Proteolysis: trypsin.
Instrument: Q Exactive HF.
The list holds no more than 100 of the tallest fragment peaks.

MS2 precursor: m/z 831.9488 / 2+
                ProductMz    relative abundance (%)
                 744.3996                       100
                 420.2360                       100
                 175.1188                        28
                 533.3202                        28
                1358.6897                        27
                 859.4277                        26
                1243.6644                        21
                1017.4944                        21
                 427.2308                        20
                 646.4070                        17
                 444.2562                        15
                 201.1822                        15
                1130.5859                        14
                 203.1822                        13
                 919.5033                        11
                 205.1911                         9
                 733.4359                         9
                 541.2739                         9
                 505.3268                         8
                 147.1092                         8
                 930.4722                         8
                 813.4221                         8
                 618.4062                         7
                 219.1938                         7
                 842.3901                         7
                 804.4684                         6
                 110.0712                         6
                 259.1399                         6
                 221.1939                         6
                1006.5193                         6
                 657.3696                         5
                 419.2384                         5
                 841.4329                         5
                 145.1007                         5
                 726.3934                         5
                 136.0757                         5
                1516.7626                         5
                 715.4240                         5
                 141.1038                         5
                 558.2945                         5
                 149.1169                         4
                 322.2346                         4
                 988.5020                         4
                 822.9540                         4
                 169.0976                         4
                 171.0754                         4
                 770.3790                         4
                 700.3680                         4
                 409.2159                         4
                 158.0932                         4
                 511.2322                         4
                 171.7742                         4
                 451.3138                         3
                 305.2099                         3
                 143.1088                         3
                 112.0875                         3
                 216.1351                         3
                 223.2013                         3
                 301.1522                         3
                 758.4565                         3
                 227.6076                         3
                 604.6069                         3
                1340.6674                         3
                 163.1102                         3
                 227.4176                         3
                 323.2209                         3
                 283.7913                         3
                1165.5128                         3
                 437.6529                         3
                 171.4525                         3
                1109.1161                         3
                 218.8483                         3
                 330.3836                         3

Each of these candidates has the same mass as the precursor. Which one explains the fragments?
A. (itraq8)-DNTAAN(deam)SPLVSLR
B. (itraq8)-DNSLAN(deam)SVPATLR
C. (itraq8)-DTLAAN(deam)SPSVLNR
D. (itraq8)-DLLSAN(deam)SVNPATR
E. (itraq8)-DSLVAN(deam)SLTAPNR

D fits best. Matching the b and y ions to the spectrum gives 3 for A, 3 for B, 3 for C, 17 for D and 4 for E.

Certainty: 0.99
Assignments:
- 744.3996: y7
- 420.2360: b1
- 175.1188: y1
- 533.3202: b2
- 859.4277: y8
- 1243.6644: y12
- 1017.4944: y10
- 427.2308: y4-NH3
- 646.4070: b3
- 444.2562: y4
- 1130.5859: y11
- 919.5033: b6
- 733.4359: b4
- 541.2739: y5-NH3
- 505.3268: a2
- 930.4722: y9
- 618.4062: a3
- 842.3901: y8-NH3
- 804.4684: b5
- 259.1399: y2-NH3
- 1006.5193: b7
- 657.3696: y6
- 841.4329: y8-H2O
- 726.3934: y7-H2O
- 715.4240: b4-H2O
- 141.1038: internal PA-CO
- 558.2945: y5
- 822.9540: prec-H2O 2+
- 169.0976: internal PA
- 158.0932: y1-NH3
- 305.2099: tag ion
- 112.0875: imm(R-NH3)
- 301.1522: internal SVN